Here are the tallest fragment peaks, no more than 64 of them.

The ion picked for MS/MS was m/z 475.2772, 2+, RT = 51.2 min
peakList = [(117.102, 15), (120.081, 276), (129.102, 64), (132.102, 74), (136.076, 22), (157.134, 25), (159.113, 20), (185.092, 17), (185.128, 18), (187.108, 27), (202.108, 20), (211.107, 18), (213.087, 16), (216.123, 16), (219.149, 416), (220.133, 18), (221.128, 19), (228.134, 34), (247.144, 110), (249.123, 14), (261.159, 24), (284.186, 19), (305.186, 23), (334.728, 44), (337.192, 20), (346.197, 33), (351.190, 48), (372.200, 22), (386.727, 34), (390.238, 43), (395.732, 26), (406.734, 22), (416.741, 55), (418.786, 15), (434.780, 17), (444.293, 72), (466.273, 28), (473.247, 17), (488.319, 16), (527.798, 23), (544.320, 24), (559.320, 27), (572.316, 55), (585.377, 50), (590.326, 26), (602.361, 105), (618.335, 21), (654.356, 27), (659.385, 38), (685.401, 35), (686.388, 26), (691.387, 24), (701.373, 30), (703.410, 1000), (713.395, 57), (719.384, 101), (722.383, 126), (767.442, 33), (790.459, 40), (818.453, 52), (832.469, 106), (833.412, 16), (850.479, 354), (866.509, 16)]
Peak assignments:
- 120.081: F immonium
- 132.102: y1
- 219.149: a2
- 221.128: FT-CO internal
- 247.144: b2
- 249.123: FT internal
- 351.190: b6-H2O^2
- 372.200: TNR internal
- 416.741: y7-H2O^2
- 466.273: prec-H2O^2
- 473.247: TNRT internal
- 488.319: y4
- 602.361: y5
- 618.335: b5
- 685.401: y6-H2O
- 686.388: y6-NH3
- 691.387: a6
- 701.373: b6-H2O
- 703.410: y6
- 719.384: b6
- 790.459: a7
- 818.453: b7
- 832.469: y7-H2O
- 850.479: y7
Candidate sequences:
  VFTNRTVL (confidence 99%)
Mods: none; Elemental formula: C43H72N12O12; Monoisotopic mass: 948.5393 Da; Precursor mass error: +0.6 ppm; Intensity explained: 71%; Protein: Protein-lysine N-methyltransferase EEF2KMT (EEF2KMT, Q96G04); Taxon: Homo sapiens; Observed mass: 948.540 Da; Order not fixed by the main ion series: none

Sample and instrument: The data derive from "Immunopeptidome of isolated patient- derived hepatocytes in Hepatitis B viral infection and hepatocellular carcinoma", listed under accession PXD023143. Material from Homo sapiens was analysed. Sample details: extract: HLA-I bound peptides (immunoprecipitation). No protease was used to prepare these peptides. Mass spectrometer Orbitrap Fusion Lumos, fragmentation HCD.